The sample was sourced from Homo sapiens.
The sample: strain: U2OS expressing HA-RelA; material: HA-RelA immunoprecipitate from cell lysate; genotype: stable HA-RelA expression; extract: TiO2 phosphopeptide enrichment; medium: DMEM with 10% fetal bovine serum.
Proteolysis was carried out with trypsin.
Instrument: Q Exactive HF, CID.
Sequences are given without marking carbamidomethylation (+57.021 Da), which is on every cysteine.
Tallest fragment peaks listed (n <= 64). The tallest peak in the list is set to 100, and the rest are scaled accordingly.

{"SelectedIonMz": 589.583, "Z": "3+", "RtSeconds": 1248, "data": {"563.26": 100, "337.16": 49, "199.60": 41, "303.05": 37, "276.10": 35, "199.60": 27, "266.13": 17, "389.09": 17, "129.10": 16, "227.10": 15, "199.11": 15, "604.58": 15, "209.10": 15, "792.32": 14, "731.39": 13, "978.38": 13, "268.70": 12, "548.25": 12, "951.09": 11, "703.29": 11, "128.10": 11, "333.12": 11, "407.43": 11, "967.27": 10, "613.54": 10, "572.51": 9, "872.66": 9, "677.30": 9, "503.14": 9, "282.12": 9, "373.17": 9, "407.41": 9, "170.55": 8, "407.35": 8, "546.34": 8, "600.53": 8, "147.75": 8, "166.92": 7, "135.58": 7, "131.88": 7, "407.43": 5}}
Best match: AHGAPEPEGEDEKSGPC - 0.99
Mods: only the fixed ones; Calculated mass: 1765.7213 Da; Backbone bonds with an ion: 10 of 16; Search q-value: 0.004; Protein match: NF-kappa-B inhibitor beta (NFKBIB, Q15653); Location: 295-311; Species: Homo sapiens; Cleavage: one end was not made by the enzyme; Order taken from the database: A1-H2, P5-E6, P7-E8, G9-E10, K13-S14, P16-C17
Fragment ions:
* 199.11 = int. PE-CO
* 209.10 = b2+
* 227.10 = int. PE
* 266.13 = b3+
* 276.10 = y2+
* 333.12 = y3+
* 337.16 = b4+
* 373.17 = int. DEK
* 548.25 = y5+
* 563.26 = b6+
* 677.30 = y6+
* 792.32 = y7+
* 978.38 = y9+